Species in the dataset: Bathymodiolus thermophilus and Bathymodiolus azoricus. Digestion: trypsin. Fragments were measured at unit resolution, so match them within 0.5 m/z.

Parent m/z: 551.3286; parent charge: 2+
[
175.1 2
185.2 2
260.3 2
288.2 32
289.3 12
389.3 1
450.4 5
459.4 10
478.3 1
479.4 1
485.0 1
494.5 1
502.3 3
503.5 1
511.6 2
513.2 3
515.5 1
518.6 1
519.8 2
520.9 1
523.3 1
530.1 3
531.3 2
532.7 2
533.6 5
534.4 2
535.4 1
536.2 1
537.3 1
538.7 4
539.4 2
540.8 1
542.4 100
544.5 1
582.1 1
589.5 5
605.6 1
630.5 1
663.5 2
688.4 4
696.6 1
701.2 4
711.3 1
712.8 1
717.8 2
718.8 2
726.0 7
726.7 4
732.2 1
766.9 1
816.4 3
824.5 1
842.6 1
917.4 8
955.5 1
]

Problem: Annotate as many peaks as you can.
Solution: 260.3 [y2], 450.4 [y8-H2O++], 459.4 [y8++], 502.3 [y4], 513.2 [b5], 542.4 [p-H2O++], 589.5 [y5], 688.4 [y6], 816.4 [y7], 917.4 [y8]

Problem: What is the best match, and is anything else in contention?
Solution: IATQVSLELK (confidence 0.99)

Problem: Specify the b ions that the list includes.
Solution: b5.

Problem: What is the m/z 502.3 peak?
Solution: The ion observed at m/z 502.3 is y4. It represents the last 4 residues (LELK), charge 1+.

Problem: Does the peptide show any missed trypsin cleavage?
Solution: Missed sites: 0.

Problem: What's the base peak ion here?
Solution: The signal at m/z 542.4 is annotated p-H2O++: the whole peptide after loss of water.